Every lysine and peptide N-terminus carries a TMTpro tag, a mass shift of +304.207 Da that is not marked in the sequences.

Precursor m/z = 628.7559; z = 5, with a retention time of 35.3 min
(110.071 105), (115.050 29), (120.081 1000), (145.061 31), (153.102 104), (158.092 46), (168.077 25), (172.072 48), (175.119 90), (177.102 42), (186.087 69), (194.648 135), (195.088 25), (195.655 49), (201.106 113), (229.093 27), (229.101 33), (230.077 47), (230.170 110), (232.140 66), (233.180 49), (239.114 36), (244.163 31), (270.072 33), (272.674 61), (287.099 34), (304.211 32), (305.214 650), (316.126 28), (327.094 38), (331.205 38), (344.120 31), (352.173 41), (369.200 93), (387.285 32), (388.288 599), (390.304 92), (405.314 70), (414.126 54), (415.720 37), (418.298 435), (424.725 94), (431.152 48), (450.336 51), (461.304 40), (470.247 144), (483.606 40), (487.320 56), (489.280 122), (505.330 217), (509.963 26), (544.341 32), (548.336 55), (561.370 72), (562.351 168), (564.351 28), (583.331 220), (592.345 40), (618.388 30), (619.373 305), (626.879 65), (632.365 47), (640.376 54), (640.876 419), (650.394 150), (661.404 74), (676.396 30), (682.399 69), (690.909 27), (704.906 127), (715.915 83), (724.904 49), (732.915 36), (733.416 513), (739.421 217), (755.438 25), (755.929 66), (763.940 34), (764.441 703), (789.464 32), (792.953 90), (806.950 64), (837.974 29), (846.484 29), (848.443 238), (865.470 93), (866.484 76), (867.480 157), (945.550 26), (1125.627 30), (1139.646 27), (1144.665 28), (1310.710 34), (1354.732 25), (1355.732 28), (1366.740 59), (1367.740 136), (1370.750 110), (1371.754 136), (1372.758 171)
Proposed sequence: ISGGNDKQGFPMKQGVLTHGR 0.99
PTMs: only the fixed ones; Molecular formula: C119[13C]21H230N34[15N]6O38S; Backbone bonds with an ion: 20 of 20; Organism: Homo sapiens; Observed mass: 3138.743 Da; Residues whose order the peaks leave open: none
Identified fragments:
175.119,y1 +R
232.140,y2 +G
369.200,y3 +H
470.247,y4 +T
583.331,y5 +L
682.399,y6 +V
739.421,y7 +G
867.480,y8 +Q
650.394,y9++ +K
715.915,y10++ +M
764.441,y11++ +P
509.963,y11+++
837.974,y12++ +F
866.484,y13++ +G
418.298,b1 +I
505.330,b2 +S
562.351,b3 +G
619.373,b4 +G
733.416,b5 +N
848.443,b6 +D
640.876,b7++ +K
704.906,b8++ +Q
806.950,b10++ +GF
158.092,y1-NH3
352.173,y3-NH3
755.438,y11-H2O++
755.929,y11-NH3++
487.320,b2-H2O
544.341,b3-H2O
632.365,b7-NH3++
724.904,b9-NH3++
390.304,a1
115.050,internal GG
145.061,internal SG
172.072,internal GN
186.087,internal QG
195.088,internal HG
201.106,internal PM-CO
229.093,internal GGN
229.101,internal PM
230.077,internal ND
239.114,internal TH
287.099,internal GND
316.126,internal SGGN
344.120,internal GGND
548.336,internal DK
561.370,internal KQ
564.351,internal MK
618.388,internal KQG
661.404,internal PMK
676.396,internal DKQ
789.464,internal PMKQ
846.484,internal PMKQG
945.550,internal PMKQGV
110.071,Imm-H
120.081,Imm-F
305.214,cleaved tag

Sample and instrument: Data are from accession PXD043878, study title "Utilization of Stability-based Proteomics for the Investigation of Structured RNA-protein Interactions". The sample derives from Homo sapiens. Sample details: strain: LNCaP; material: nuclear lysate. The enzyme used for digestion was trypsin. MS2 spectra: HCD, acquired on Orbitrap Exploris 480.